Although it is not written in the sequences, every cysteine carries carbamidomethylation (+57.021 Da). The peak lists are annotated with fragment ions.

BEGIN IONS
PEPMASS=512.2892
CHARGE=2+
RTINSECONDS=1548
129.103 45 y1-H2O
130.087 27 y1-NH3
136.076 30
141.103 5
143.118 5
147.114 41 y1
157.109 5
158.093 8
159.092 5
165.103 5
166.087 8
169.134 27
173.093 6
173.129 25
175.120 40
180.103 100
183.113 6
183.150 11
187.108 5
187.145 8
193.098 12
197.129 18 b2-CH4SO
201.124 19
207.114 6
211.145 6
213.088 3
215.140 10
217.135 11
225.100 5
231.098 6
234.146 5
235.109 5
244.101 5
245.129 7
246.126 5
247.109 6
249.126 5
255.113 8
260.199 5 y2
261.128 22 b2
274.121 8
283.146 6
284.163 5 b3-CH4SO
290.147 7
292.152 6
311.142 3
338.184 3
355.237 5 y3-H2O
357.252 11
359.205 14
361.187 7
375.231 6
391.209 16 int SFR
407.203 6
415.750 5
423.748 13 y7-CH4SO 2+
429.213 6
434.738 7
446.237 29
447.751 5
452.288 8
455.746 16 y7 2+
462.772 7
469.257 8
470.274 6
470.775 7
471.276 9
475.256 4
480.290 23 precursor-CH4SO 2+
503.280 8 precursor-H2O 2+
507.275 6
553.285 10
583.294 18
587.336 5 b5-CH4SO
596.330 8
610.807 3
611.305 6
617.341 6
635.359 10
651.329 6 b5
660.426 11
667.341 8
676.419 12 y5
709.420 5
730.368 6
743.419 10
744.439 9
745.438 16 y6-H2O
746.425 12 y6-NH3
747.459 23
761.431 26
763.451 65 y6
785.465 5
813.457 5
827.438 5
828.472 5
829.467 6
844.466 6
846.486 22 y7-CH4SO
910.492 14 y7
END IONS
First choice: LM(+15.99)SFRP(+15.99)IK
Certainty: 70%

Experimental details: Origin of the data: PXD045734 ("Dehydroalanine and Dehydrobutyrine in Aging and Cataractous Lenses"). Organism(s): Homo sapiens. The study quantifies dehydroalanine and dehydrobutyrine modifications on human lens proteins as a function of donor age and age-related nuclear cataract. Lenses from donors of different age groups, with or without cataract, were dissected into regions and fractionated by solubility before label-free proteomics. Sample conditions: material: lens fiber cells; extract: urea-insoluble fraction. The proteins underwent trypsin digestion. The mass spectrometer used was Q Exactive, with HCD as the fragmentation method.